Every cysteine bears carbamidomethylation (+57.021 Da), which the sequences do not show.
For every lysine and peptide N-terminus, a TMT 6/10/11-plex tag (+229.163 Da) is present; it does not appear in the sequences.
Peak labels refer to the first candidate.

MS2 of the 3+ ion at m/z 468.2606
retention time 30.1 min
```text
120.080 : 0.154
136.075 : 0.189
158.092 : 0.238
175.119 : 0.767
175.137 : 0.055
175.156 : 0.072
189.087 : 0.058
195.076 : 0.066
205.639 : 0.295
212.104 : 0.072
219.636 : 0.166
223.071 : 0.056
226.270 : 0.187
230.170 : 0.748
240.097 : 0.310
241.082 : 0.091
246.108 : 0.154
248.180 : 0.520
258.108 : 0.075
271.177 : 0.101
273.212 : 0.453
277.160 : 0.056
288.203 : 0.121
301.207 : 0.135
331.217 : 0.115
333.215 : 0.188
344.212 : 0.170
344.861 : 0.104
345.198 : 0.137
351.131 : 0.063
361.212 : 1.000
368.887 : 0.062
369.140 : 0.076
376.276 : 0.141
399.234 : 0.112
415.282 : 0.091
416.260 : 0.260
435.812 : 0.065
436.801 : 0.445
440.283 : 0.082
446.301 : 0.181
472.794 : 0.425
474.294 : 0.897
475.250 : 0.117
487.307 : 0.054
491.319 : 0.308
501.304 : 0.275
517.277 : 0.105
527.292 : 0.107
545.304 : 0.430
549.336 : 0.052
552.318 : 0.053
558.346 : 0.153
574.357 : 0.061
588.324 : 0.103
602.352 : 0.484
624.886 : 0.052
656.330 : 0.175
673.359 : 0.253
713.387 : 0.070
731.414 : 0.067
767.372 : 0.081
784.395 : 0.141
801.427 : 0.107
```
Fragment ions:
175.119: y1+
288.203: y2+
416.260: y3+
545.304: y4+
673.359: y5+
801.427: y6+
361.212: b1+
474.294: b2+
602.352: b3+
158.092: y1-NH3+
271.177: y2-NH3+
399.234: y3-NH3+
527.292: y4-H2O+
656.330: y5-NH3+
784.395: y6-NH3+
713.387: b4-NH3+
333.215: a1+
446.301: a2+
574.357: a3+
240.097: internal QE-H2O
258.108: internal QE
230.170: tag ion
Best match: MLQQQEQLR
Chance of being right: 99%
Precursor error: -0.1 ppm | Intensity explained: 52% | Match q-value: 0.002 | Protein match: Pericentriolar material 1 protein (PCM1, Q15154) | Location: 286-294 | Taxon: Homo sapiens | Residues whose order the peaks leave open: none

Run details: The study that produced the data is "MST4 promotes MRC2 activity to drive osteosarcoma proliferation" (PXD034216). The origin of the sample is Homo sapiens. The sample: strain: SaOS-2; material: osteosarcoma cells; tmt mix: MST4 overexpression and empty vector control, three replicates each. Digestion: trypsin. Instrument and fragmentation method: Orbitrap Fusion, HCD.